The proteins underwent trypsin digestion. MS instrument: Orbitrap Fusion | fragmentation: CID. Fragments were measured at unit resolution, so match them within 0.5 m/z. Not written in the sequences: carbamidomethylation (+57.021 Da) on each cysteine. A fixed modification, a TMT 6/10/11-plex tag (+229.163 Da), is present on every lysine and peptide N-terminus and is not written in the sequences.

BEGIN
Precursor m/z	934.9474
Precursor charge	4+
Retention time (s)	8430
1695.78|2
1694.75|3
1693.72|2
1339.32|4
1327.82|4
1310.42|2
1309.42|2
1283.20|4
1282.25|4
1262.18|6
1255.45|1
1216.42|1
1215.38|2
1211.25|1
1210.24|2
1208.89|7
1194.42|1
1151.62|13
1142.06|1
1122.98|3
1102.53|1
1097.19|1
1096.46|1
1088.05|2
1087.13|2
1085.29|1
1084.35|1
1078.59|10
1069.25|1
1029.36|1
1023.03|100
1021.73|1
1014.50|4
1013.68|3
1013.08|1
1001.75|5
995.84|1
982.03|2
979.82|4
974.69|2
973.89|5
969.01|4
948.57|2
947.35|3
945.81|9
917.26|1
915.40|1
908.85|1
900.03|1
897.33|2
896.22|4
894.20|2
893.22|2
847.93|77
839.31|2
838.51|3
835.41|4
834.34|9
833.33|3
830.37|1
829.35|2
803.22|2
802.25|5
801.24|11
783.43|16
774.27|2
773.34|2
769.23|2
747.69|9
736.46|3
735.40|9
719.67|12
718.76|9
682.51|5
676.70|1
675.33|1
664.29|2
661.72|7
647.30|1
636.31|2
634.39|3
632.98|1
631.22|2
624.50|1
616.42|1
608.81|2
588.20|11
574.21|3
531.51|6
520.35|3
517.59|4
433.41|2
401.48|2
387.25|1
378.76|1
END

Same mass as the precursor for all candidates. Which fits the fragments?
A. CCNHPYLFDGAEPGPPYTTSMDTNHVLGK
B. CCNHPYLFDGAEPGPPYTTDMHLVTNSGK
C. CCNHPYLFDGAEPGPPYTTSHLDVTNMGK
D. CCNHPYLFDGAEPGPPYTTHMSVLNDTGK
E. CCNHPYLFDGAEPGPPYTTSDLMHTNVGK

Answer: B, CCNHPYLFDGAEPGPPYTTDMHLVTNSGK.

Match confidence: confident, 99%
Ions assigned: 520.35 y3+; 588.20 b7++; 634.39 y4+; 718.76 b9++; 735.40 y5+; 736.46 y5+ isotope; 747.69 b10++; 801.24 b4+; 802.25 b4+ isotope; 834.34 y6+; 835.41 y6+ isotope; 945.81 y15++; 1087.13 y18++; 1282.25 y22++